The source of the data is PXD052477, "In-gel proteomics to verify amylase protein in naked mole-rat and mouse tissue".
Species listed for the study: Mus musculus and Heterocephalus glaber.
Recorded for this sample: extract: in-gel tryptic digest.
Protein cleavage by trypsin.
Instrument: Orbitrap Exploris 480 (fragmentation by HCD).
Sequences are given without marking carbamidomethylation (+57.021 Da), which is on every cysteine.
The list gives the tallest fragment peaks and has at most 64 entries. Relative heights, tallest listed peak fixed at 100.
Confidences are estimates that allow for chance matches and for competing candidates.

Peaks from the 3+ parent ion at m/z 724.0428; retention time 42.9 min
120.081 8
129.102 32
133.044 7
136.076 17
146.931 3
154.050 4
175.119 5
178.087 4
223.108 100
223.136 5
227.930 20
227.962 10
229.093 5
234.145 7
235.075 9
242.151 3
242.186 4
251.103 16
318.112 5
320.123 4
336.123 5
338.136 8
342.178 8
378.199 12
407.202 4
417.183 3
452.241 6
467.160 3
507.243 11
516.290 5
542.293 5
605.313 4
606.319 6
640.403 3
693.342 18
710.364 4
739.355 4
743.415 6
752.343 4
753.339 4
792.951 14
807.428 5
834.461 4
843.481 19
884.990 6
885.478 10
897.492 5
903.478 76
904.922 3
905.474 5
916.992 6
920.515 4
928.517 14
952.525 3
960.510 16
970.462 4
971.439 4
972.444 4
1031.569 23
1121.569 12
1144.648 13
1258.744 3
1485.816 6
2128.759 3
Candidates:
#1 SYSM[Oxidation]TVNNLLKPISVEGSSK | 99%
Modifications: oxidation on M4
Calculated monoisotopic mass: 2169.0987 Da
Bond coverage: 13 of 19
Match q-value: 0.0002
Observed mass: 2169.107 Da
Order taken from the database: S1-Y2, N7-L9, P12-I13, G17-S18, S19-K20
Ion assignments:
120.081 8 n/a
129.102 32 y1-H2O+
133.044 7 n/a
136.076 17 imm Y
146.931 3 n/a
154.050 4 n/a
175.119 5 n/a
178.087 4 n/a
223.108 100 a2+
223.136 5 n/a
227.930 20 n/a
227.962 10 n/a
229.093 5 int(NN)
234.145 7 y2+
235.075 9 int(SM[Oxidation])
242.151 3 n/a
242.186 4 int(LK)
251.103 16 b2+
318.112 5 int(SM[Oxidation]T-H2O)
320.123 4 b3-H2O+
336.123 5 int(SM[Oxidation]T)
338.136 8 b3+
342.178 8 int(NNL)
378.199 12 y4+
407.202 4 n/a
417.183 3 n/a
452.241 6 y9++
467.160 3 b4-H2O+
507.243 11 y5+
516.290 5 y10++
542.293 5 n/a
605.313 4 n/a
606.319 6 y6+
640.403 3 n/a
693.342 18 y7+
710.364 4 n/a
739.355 4 n/a
743.415 6 y14++
752.343 4 n/a
753.339 4 n/a
792.951 14 y15++
807.428 5 n/a
834.461 4 y16-H2O++
843.481 19 y16++
884.990 6 y17-CH4SO++
885.478 10 y9-H2O+
897.492 5 n/a
903.478 76 y9+
904.922 3 n/a
905.474 5 n/a
916.992 6 y17++
920.515 4 n/a
928.517 14 y18-CH4SO++
952.525 3 n/a
960.510 16 y18++
970.462 4 n/a
971.439 4 n/a
972.444 4 n/a
1031.569 23 y10+
1121.569 12 n/a
1144.648 13 y11+
1258.744 3 n/a
1485.816 6 y14+
2128.759 3 n/a